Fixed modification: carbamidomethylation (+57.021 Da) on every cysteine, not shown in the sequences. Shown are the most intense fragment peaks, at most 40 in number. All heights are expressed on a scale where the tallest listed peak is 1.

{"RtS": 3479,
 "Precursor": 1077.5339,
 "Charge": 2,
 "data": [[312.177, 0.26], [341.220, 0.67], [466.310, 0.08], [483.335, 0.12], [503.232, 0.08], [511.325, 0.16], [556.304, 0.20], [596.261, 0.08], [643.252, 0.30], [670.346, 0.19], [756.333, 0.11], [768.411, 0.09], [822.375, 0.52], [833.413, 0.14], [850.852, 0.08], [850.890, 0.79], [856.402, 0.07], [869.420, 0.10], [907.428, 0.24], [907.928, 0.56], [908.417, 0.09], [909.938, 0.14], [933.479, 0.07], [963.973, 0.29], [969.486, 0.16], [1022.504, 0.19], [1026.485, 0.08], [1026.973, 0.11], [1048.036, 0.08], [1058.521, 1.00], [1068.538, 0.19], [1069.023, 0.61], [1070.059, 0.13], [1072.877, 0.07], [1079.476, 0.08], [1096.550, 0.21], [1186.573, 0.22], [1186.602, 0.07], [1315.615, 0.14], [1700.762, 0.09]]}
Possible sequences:
* LNLIGPCAEQPQYNMLHR | 99%
Theoretical neutral mass: 2153.0510 Da
Share of listed intensity explained: 68%
Bonds covered: 12 of 17
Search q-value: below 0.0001
Order not fixed by the main ion series: L1-N2, P6-C7, P11-Q12, M15-L16, H17-R18
Explained peaks: 1058.521 = y8; 850.890 = y14 2+; 341.220 = b3; 1069.023 = precursor-NH3 2+; 822.375 = y13 2+; 963.973 = y16 2+; 312.177 = y2; 907.428 = y15 2+; 1186.573 = y9; 1096.550 = b10; 556.304 = y4; 670.346 = y5; 1068.538 = precursor-H2O 2+; 511.325 = b5; 1315.615 = y10; 833.413 = y6; 768.411 = b7; 1700.762 = y14

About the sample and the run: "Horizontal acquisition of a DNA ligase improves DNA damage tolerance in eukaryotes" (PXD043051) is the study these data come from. The sample was obtained from Adineta vaga. Protein digestion was performed with trypsin. Data acquired on timsTOF Pro.